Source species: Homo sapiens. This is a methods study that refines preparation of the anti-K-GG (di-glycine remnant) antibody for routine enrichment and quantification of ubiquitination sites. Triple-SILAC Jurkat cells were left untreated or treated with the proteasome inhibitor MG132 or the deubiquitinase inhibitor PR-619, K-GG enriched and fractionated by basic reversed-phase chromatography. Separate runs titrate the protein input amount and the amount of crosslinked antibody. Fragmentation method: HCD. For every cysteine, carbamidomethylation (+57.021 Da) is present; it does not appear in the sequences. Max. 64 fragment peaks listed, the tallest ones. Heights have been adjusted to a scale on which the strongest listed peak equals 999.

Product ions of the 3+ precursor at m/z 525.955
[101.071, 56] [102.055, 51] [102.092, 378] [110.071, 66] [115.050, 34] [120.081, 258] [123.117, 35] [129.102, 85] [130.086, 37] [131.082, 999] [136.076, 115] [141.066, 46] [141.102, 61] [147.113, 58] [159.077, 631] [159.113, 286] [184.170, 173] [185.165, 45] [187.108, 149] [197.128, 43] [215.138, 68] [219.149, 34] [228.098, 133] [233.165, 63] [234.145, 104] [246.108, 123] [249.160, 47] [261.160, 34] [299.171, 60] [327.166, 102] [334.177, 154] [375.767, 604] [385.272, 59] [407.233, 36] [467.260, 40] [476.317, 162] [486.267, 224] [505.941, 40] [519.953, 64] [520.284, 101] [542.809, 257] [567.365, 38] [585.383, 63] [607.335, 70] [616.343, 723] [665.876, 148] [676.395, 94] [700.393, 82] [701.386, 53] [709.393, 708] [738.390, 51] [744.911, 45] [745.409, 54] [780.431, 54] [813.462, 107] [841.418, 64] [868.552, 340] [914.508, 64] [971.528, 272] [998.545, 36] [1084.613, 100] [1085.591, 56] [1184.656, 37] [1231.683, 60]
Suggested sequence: SASVFLGTHSKISKN (99%)
Formula: C69H114N20O22
Share of listed intensity explained: 67%
Backbone bonds with an ion: 10 of 14
Protein match: Tubulin polyglutamylase TTLL5 (TTLL5, Q6EMB2)
Measured neutral mass: 1574.843 Da
Peak annotations: y2++ +KN (131.082) | y6 (676.395) | y7 +H (813.462) | y7++ (407.233) | y8 +T (914.508) | y9 +G (971.528) | y9++ (486.267) | y10 +L (1084.613) | y10++ (542.809) | y11 +F (1231.683) | y11++ (616.343) | y12++ +V (665.876) | y13++ +S (709.393) | y14++ +A (744.911) | b2 +SA (159.077) | b3 +S (246.108) | y1-H2O (115.050) | y11-H2O++ (607.335) | y13-H2O++ (700.393) | b2-H2O (141.066) | b3-H2O (228.098) | b4-H2O (327.166) | prec-H2O+++ (519.953) | prec-NH3+++ (520.284) | internal SV-CO (159.113) | internal SV (187.108) | internal FL-CO (233.165) | internal FL (261.160) | internal SVF (334.177) | immonium H (110.071) | immonium F (120.081) | y14++ 13C (745.409)